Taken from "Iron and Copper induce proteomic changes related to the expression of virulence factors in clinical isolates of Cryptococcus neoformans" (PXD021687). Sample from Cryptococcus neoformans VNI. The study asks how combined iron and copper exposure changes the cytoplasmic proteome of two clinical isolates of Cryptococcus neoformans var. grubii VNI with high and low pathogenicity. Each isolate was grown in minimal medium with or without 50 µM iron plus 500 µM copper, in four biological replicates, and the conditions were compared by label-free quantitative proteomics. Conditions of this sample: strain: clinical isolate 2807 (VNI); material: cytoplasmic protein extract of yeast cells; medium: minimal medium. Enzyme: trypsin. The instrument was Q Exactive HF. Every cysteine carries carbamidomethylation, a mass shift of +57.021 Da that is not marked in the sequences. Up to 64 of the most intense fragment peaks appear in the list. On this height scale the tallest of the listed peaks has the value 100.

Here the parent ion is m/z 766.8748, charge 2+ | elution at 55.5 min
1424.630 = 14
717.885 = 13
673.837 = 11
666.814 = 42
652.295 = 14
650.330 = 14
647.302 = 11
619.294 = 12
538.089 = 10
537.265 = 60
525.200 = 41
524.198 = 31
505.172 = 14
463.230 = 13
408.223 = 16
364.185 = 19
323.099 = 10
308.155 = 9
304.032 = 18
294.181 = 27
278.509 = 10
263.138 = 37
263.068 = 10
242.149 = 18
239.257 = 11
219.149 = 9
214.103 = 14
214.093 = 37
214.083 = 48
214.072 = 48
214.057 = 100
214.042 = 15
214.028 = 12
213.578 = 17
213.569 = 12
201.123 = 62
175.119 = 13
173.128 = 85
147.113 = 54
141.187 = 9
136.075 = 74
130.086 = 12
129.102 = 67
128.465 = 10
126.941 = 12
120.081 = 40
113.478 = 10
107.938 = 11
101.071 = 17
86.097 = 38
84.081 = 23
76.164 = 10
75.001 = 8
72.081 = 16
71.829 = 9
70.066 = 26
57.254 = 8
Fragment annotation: 84.081 immonium K-NH3, 86.097 immonium L/I, 120.081 immonium F, 129.102 y1-H2O, 130.086 y1-NH3, 136.075 immonium Y, 147.113 y1, 173.128 a2, 201.123 b2, 294.181 y2, 364.185 b3, 408.223 y3, 463.230 int(YGNK), 537.265 y4, 652.295 y5, 666.814 y11^2
Candidate peptides:
1. SIYGNKFADENFK (99%)
Monoisotopic mass: 1531.7307 Da
Precursor error: +2.8 ppm
Matched intensity: 46%
Cleavages seen: 7 of 12
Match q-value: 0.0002
Measured neutral mass: 1531.735 Da
Residues the ladder does not order: S1-I2, G4-A8